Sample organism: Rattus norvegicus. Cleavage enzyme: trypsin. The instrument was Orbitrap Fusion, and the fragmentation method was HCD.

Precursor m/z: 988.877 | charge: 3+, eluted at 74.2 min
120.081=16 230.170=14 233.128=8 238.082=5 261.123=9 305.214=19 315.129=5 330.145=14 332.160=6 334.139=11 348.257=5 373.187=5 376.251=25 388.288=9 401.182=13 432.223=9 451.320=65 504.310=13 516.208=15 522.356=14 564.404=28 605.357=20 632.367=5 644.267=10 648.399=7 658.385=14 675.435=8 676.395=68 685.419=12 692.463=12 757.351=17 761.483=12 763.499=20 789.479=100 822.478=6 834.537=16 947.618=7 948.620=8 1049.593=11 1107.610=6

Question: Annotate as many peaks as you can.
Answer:
451.320  y1
564.404  y2
692.463  y3
763.499  y4
834.537  y5
947.618  y6
376.251  b1
504.310  b2
605.357  b3
676.395  b4
789.479  b5
1049.593  b7
675.435  y3-NH3
658.385  b4-H2O
348.257  a1
648.399  a4
761.483  a5
233.128  internal PY-CO
261.123  internal PY
332.160  internal PYA
120.081  imm F
305.214  tag ion
948.620  y6 iso1

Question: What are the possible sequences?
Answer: (+304.21)-AQTALPYAM(+15.99)NSEFSSVLAAQLK(+304.21), probability 90%